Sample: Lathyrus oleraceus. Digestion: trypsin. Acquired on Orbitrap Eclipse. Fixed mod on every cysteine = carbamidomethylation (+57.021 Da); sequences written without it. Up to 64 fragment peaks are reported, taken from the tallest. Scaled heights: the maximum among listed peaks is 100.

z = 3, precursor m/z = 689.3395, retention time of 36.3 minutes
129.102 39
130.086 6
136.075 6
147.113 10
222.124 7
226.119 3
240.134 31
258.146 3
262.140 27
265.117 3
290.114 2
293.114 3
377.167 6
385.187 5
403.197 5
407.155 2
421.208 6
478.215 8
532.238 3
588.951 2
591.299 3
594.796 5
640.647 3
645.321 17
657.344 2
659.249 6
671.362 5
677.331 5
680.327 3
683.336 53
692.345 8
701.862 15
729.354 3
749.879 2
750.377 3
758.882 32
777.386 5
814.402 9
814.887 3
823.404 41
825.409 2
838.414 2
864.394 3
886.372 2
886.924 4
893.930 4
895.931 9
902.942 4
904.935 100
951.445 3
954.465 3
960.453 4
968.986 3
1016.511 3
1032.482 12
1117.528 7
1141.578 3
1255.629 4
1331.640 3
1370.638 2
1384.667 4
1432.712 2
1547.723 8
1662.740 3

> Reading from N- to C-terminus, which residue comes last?
Lysine, written K.

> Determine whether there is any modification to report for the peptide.
Modifications to report: none.

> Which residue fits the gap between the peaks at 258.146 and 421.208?
Gap of 163.062 observed, consistent with residue mass 163.063 for tyrosine (Y).

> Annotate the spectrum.
129.102 (y1-H2O), 130.086 (y1-NH3), 136.075 (imm Y), 147.113 (y1), 226.119 (internal PAG), 240.134 (b2-H2O), 258.146 (b2), 262.140 (y2), 265.117 (internal YE-CO), 293.114 (internal YE), 377.167 (y3), 403.197 (b3-H2O), 407.155 (internal YEN), 421.208 (b3), 478.215 (y4), 532.238 (b4-H2O), 591.299 (y5), 594.796 (y11²⁺), 645.321 (y12²⁺), 683.336 (precursor-H2O³⁺), 692.345 (y6), 701.862 (y13²⁺), 729.354 (b13-H2O²⁺), 749.879 (y14-H2O²⁺), 750.377 (y14-NH3²⁺), 758.882 (y14²⁺), 777.386 (b6), 814.402 (y15-H2O²⁺), 814.887 (y15-NH3²⁺), 823.404 (y15²⁺), 864.394 (y8), 893.930 (b16-H2O²⁺), 895.931 (y16-H2O²⁺), 902.942 (b16²⁺), 904.935 (y16²⁺), 951.445 (b17-H2O²⁺), 960.453 (b17²⁺), 968.986 (y17²⁺), 1016.511 (b8-H2O), 1032.482 (y10)

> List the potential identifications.
EKYENLTRPAGDTLTDDK
P(correct): 99%
Alternative assignments: none

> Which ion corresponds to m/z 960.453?
What appears at m/z 960.453 is b17²⁺, namely the first 17 residues (EKYENLTRPAGDTLTDD), charge 2+.

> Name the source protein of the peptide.
Acetyl-coenzyme A carboxylase carboxyl transferase subunit alpha, chloroplastic (ACCA, Q41008, Pisum sativum), residues 846 to 863 (other genes whose proteins hold it: 1).

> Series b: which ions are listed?
b2, b3, b6, b16 and b17.